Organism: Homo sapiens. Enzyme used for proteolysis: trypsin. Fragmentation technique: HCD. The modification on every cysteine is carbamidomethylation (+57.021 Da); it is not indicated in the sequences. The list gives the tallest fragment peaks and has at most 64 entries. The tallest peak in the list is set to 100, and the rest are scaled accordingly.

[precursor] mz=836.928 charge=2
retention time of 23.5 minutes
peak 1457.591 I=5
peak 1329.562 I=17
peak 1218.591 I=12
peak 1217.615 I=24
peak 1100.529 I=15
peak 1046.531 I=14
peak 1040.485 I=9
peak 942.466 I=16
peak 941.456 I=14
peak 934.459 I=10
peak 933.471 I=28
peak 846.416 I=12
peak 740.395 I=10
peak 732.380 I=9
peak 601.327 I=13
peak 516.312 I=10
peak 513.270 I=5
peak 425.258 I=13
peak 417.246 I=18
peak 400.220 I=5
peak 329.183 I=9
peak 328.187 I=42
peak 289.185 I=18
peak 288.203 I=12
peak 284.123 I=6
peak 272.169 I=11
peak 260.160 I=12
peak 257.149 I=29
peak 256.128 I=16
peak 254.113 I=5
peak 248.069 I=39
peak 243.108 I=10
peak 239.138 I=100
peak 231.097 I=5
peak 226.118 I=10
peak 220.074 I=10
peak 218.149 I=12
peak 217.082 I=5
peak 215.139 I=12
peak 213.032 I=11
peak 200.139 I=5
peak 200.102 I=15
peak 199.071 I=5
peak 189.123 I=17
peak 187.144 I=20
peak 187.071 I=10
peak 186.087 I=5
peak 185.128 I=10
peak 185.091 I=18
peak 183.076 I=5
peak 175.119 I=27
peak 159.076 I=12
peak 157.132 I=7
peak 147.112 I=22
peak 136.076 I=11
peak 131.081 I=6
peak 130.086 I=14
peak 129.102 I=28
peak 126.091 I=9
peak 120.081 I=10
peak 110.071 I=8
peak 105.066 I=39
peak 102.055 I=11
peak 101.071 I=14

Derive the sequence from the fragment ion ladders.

The precursor's neutral mass is 1671.841 Da, given m/z 836.928 and charge 2+.

Reading the y ions from the C-terminus, with water plus a proton (19.018) as the start:
y1 147.112: +128.094 = K
y2 218.149: +71.037 = A
y3 289.185: +71.036 = A
y4 417.246: +128.061 = Q
y5 516.312: +99.066 = V
y7 732.380: +216.068 = tentatively D + T, or E + S, order unknown
y8 846.416: +114.036 = N
y10 1046.531: +200.115 = tentatively L/I + S, or T + V, order unknown
y12 1217.615: +171.084 = tentatively G + N, order unknown
End of the y ladder to MH+: 455.23 = a gap, left open

From a start of one proton (1.007), the b ions read from the N-terminal end:
b2 257.149: +256.142 = tentatively K + Q, order unknown
b3 328.187: +71.038 = A
b5 513.270: +185.083 = tentatively A + N, or G + Q, order unknown
b7 740.395: +227.125 = tentatively A + R, or L/I + N, or Q + V, order unknown
b9 941.456: +201.061 = tentatively N + S, order unknown

Between the cleavages of b 328.187 and y 1217.615, by the precursor mass: 128.05 = Q
Between the cleavages of b 513.270 and y 1217.615, by the precursor mass: 57.03 = G
Between the cleavages of b 513.270 and y 1046.531, by the precursor mass: 114.06 = N
Between the cleavages of b 740.395 and y 1046.531, by the precursor mass: 113.07 = L/I
Between the cleavages of b 740.395 and y 846.416, by the precursor mass: 87.04 = S

Sequence with mass gaps: [256.142 Da]AQGNLSN[216.068 Da]VQAAK. L stands for leucine or isoleucine, which have the same mass.

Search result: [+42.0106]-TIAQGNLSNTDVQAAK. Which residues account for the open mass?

[+42.0106]-TI accounts for the 256.142 gap (calc. 256.142).
TD accounts for the 216.068 gap (calc. 216.075).
Total: 1671.843 Da calculated, 1671.841 Da from the precursor.

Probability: 99%
Fragment ions: y1 +K = 147.112, y2 +A = 218.149, y3 +A = 289.185, y4 +Q = 417.246, y5 +V = 516.312, y7 +TD = 732.380, y8 +N = 846.416, y9 +S = 933.471, y10 +L = 1046.531, y12 +GN = 1217.615, b2 +[+42.0106]-TI = 257.149, b3 +A = 328.187, b5 +QG = 513.270, b7 +NL = 740.395, b9 +SN = 941.456, y1-H2O = 129.102, y1-NH3 = 130.086, y2-H2O = 200.139, y4-NH3 = 400.220, b2-H2O = 239.138, internal IA-CO = 157.132, internal IA = 185.128, internal QG = 186.087, internal TD-H2O = 199.071, internal AQ = 200.102, internal TD = 217.082, imm Q = 101.071, b9 13C = 942.466